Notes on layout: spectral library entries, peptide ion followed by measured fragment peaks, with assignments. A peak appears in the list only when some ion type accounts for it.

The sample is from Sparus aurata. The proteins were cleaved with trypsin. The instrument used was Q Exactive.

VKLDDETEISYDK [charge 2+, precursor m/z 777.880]
129.102 999 y1-18
262.140 142 y2
512.235 197 y4
625.325 119 y5
855.409 146 y7
1214.509 150 y10
1327.587 388 y11
Confidence: 0.99